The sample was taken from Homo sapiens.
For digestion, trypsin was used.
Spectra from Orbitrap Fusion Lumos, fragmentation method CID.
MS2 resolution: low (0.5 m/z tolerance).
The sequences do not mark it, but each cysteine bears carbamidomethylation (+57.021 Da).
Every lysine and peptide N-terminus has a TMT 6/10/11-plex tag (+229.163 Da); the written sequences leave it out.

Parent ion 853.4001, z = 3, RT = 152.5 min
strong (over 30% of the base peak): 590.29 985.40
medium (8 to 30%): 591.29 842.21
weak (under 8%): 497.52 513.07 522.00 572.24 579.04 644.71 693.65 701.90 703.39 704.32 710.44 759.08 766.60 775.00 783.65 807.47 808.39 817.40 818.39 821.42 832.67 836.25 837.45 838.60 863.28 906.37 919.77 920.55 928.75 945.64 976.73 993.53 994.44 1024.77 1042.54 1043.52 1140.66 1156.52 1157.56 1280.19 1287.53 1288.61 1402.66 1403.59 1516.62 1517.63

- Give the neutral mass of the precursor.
  Neutral mass = 3 × (m/z − 1.00728) = 2557.178 Da.

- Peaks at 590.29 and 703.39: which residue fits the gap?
  The two peaks differ by 113.10; this matches leucine or isoleucine (L/I), residue mass 113.08.

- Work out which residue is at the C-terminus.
  That is arginine (R).

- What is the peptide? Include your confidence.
    EDSFVWYMDNPQNLPSGSSR [99%]

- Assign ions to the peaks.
  985.40 b14^2, 590.29 y6, 591.29 y6 iso1, 522.00 y10^2, 993.53 b6, 703.39 y7, 994.44 b6 iso1, 1042.54 y10, 817.40 y8, 1043.52 y10 iso1, 1516.62 b10, 704.32 y7 iso1

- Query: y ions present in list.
  y6, y7, y8 and y10.